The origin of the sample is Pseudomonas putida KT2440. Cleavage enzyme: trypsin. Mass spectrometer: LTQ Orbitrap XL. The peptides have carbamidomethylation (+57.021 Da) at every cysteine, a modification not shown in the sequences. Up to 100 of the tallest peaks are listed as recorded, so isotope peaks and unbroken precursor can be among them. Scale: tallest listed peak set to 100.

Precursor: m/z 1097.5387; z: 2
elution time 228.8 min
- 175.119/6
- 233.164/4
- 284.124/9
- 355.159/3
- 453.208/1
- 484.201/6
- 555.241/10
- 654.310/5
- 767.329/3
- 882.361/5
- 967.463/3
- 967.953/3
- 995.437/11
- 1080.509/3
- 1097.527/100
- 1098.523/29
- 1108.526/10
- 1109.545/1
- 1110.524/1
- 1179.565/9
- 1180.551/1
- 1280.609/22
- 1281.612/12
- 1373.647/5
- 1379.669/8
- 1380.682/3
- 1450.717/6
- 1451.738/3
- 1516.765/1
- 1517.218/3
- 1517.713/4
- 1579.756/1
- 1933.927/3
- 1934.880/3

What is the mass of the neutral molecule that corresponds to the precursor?
2193.063 Da, the result of (m/z minus 1.00728) times 2.

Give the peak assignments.
y(1) at 175.119, y(3) at 453.208, y(6) at 767.329, y(7) at 882.361, y(8) at 995.437, y(9) at 1108.526, y(10) at 1179.565, y(11) at 1280.609, y(12) at 1379.669, y(13) at 1450.717, y(14) at 1579.756, y(18) at 1933.927, y(18)++ at 967.463, a(2) at 233.164, int(PAD) at 284.124, int(PADA) at 355.159, int(PADAE) at 484.201, int(PADAEA) at 555.241, y(11) iso1 at 1281.612, y(12) iso1 at 1380.682

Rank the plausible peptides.
FIPADAEAVTALLDQDAYDR [0.99]